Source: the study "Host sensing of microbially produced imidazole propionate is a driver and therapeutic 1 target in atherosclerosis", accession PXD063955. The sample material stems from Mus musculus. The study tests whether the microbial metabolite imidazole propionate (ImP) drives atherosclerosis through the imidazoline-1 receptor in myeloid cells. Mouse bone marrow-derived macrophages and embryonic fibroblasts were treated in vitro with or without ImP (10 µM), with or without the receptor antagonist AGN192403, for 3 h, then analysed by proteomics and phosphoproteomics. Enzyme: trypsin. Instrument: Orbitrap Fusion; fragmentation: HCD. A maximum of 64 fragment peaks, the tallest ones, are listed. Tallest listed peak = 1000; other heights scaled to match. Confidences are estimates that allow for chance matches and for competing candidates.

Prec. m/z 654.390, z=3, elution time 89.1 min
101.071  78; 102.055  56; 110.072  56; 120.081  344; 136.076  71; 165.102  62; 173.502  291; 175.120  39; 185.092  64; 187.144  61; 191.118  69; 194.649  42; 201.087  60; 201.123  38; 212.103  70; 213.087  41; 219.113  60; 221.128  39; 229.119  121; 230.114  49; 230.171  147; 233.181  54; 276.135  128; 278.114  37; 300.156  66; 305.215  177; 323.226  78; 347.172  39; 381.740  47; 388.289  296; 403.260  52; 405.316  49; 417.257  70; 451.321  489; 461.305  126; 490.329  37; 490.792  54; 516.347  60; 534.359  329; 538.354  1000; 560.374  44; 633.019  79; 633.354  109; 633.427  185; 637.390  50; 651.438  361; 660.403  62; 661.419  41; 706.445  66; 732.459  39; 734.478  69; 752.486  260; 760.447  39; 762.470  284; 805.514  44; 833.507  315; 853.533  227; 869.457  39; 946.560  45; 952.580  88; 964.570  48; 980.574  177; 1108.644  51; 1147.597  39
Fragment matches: y1 +K(tmtpro) at 451.32 | y2 +S at 538.35 | y3 +I at 651.44 | y4 +T at 752.49 | y5 +T at 853.53 | b2 +TK(tmtpro) at 534.36 | b3 +V at 633.43 | b4 +E at 762.47 | b4(2+) at 381.74 | b5 +A at 833.51 | b5(2+) at 417.26 | b6 +F at 980.57 | b6(2+) at 490.79 | b7 +Q at 1108.64 | y4-H2O at 734.48 | y6-NH3 at 964.57 | b2-H2O at 516.35 | a5 at 805.51 | a6 at 952.58 | internal AF-CO at 191.12 | internal EA at 201.09 | internal IS at 201.12 | internal QT-H2O at 212.10 | internal AF at 219.11 | internal VE at 229.12 | internal QT at 230.11 | internal FQ at 276.14 | internal VEA at 300.16 | internal AFQ at 347.17 | internal K(tmtpro)VE at 661.42 | internal K(tmtpro)VEA at 732.46 | immonium Q at 101.07 | immonium E at 102.06 | immonium F at 120.08 | intact tag at 305.22
Proposed peptides:
* TK(tmtpro)VEAFQTTISK(tmtpro) (0.99)
PTMs: a TMTpro tag on K2 and a TMTpro tag on K12 | Chemical formula: C76[13C]14H151N17[15N]4O26 | Explained intensity: 72% | Bonds covered: 10 of 11 | Protein: Proteasome activator complex subunit 2 (Psme2, P97372) | Location: 155-166 | Species: Mus musculus | Precursor neutral mass: 1960.148 Da | Stretches of unproven order: T1-K2